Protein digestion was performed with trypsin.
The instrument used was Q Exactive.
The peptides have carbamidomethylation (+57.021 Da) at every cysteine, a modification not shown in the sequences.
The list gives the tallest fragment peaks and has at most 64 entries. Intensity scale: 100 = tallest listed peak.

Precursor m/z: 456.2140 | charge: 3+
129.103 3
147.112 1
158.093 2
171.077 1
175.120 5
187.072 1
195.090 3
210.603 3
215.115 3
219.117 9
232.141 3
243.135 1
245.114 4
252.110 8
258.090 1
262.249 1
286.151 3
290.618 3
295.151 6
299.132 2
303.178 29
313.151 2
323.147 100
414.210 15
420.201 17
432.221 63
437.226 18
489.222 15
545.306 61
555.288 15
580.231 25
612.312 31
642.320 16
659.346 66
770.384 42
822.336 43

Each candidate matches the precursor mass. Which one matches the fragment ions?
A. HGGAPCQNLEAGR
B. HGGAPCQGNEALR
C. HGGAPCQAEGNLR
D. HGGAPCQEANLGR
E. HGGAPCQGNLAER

A, sequence HGGAPCQNLEAGR. Number of matched b and y ions: 14 for A, 9 for B, 9 for C, 10 for D and 9 for E.

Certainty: almost certain, 99%
Fragment matches: y1-NH3 at 158.093, y1 at 175.120, b2 at 195.090, b5 2+ at 210.603, y2-NH3 at 215.115, y2 at 232.141, LE internal at 243.135, b3 at 252.110, PC internal at 258.090, y3-NH3 at 286.151, b6 2+ at 290.618, a4 at 295.151, y3 at 303.178, b4 at 323.147, y4-H2O at 414.210, b5 at 420.201, y4 at 432.221, y5 at 545.306, b6 at 580.231, y6-NH3 at 642.320, y6 at 659.346, y7-NH3 at 770.384, b8 at 822.336